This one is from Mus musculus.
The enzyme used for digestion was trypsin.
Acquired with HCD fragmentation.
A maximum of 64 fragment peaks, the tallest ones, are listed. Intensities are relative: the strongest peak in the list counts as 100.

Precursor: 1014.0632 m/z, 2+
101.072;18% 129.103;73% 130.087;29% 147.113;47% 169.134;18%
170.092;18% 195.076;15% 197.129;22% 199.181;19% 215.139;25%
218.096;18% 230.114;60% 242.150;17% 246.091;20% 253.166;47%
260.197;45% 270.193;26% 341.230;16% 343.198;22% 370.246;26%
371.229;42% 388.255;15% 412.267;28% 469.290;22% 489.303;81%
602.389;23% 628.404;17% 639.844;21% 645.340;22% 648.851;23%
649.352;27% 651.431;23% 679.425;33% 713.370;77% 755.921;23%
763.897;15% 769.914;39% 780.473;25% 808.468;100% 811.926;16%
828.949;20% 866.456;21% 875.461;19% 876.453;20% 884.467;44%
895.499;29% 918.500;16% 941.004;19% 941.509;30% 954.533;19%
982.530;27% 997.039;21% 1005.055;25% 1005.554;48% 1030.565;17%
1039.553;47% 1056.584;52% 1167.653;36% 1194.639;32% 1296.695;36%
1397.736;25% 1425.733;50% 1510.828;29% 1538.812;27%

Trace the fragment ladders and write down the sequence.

A neutral mass of 2026.112 Da follows from the precursor at m/z 1014.0632 with charge 2+.

Series: y; read from: C-terminus; start: water plus a proton (19.018):
y1 147.113: +128.095 = K
y2 260.197: +113.084 = L/I
y3 388.255: +128.058 = Q
y4 489.303: +101.048 = T
y5 602.389: +113.086 = L/I
Gap from the last y ion to MH+: 1424.73 = an unassigned stretch

b ladder as read from the N-terminus, with a proton (1.007) as the base:
b2 270.193: +269.186 = a gap that may be L/I + R (this step gives no order)
b3 341.230: +71.037 = A
b4 412.267: +71.037 = A
b5 469.290: +57.023 = G
b7 679.425: +210.135 = a gap that may be L/I + P (this step gives no order)
b8 808.468: +129.043 = E
b9 895.499: +87.031 = S
b10 982.530: +87.031 = S
b11 1039.553: +57.023 = G
b12 1167.653: +128.100 = K
b13 1296.695: +129.042 = E
b14 1425.733: +129.038 = E
b15 1538.812: +113.079 = L/I

Together the steps give [269.186 Da]AAG[210.135 Da]ESSGKEELTQLK, with each open stretch written as its mass. Read L as L or I.

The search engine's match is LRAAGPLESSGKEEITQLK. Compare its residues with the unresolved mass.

269.186 = LR (calculated 269.185)
210.135 = PL (calculated 210.137)
Peptide mass: 2026.106 Da (calculated).

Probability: 99%
Interpreted peaks: 101.072 imm(Q) | 129.103 y1-H2O | 130.087 y1-NH3 | 147.113 y1 | 197.129 IT-H2O internal | 215.139 IT internal | 230.114 TQ internal | 242.150 QL internal | 253.166 b2-NH3 | 260.197 y2 | 270.193 b2 | 341.230 b3 | 343.198 ITQ internal | 370.246 y3-H2O | 371.229 y3-NH3 | 388.255 y3 | 412.267 b4 | 469.290 b5 | 489.303 y4 | 602.389 y5 | 639.844 b13-H2O²⁺ | 648.851 b13²⁺ | 649.352 b13²⁺ M+1 | 651.431 a7 | 679.425 b7 | 713.370 b14²⁺ | 769.914 b15²⁺ | 780.473 a8 | 808.468 b8 | 811.926 b16-NH3²⁺ | 875.461 b17-H2O²⁺ | 884.467 b17²⁺ | 895.499 b9 | 941.004 b18²⁺ | 941.509 b18²⁺ M+1 | 954.533 a10 | 982.530 b10 | 1005.055 parent-H2O²⁺ | 1005.554 parent-NH3²⁺ | 1039.553 b11 | 1167.653 b12 | 1296.695 b13 | 1397.736 a14 | 1425.733 b14 | 1510.828 a15 | 1538.812 b15